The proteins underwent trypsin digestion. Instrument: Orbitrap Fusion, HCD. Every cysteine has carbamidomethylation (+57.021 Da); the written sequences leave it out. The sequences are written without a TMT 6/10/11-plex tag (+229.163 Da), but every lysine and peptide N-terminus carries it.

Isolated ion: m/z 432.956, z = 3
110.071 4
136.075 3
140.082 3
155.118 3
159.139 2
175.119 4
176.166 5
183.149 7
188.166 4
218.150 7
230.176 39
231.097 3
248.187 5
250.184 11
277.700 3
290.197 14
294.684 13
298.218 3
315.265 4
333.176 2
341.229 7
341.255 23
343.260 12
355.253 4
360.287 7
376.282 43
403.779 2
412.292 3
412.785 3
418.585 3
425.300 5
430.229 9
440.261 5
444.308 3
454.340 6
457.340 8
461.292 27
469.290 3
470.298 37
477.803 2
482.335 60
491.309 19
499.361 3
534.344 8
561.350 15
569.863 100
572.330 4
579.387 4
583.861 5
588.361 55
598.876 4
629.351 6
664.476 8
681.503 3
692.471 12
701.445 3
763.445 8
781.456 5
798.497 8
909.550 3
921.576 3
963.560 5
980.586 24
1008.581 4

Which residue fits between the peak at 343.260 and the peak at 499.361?
Observed difference: 156.101. Matching residue: arginine (R). Residue mass: 156.101.

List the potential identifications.
LRPLPDK (99%)

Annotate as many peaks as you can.
482.335 (b_2-NH3); 588.361 (y_3); 376.282 (y_1); 461.292 (b_6 2+); 491.309 (y_2); 290.197 (b_3-NH3 2+); 294.684 (y_3 2+); 343.260 (b_1); 692.471 (b_4-NH3); 250.184 (b_2 2+); 798.497 (y_5); 355.253 (b_4 2+); 315.265 (a_1); 579.387 (b_3-NH3); 469.290 (y_6-NH3 2+); 921.576 (b_6); 499.361 (b_2); 701.445 (y_4); 403.779 (b_5 2+); 477.803 (y_6 2+)